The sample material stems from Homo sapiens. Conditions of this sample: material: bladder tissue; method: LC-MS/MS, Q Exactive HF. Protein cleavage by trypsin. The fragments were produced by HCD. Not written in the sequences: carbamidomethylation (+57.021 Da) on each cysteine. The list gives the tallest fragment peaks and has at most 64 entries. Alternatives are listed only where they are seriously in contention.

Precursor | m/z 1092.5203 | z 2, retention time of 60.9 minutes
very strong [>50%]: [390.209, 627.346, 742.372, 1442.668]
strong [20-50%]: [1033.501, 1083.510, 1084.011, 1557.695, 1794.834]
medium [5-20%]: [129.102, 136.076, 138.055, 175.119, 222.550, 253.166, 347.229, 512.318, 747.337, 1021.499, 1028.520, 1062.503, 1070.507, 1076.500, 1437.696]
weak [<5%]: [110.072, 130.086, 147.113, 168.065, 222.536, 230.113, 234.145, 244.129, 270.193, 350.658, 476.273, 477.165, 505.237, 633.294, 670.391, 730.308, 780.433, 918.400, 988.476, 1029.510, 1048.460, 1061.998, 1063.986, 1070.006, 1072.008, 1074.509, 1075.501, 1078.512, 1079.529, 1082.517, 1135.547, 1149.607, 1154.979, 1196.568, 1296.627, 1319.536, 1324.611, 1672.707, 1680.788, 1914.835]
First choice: IRIEDDGSYFQINQDGGTR
Estimated confidence: 0.99
Mods: none
Formula: C92H142N28O34
Mass error: +0.8 ppm
Matched intensity: 74%
Bond coverage: 12 of 18
Protein match: Cytosolic iron-sulfur assembly component 3 (CIAO3, Q9H6Q4)
Residues: 41-59
Matched peaks:
y1: 175.119
y4: 390.209
y5: 505.237
y6: 633.294
y7: 747.337
y9: 988.476
y10: 1135.547
y13: 1442.668
y14: 1557.695
y15: 1672.707
y17: 1914.835
b2: 270.193
b4: 512.318
b5: 627.346
b6: 742.372
b10: 1196.568
b11: 1324.611
b12: 1437.696
b15: 1794.834
y7-17: 730.308
b2-17: 253.166
a11: 1296.627
p-18^2+: 1083.510
p-17^2+: 1084.011
Imm-Y: 136.076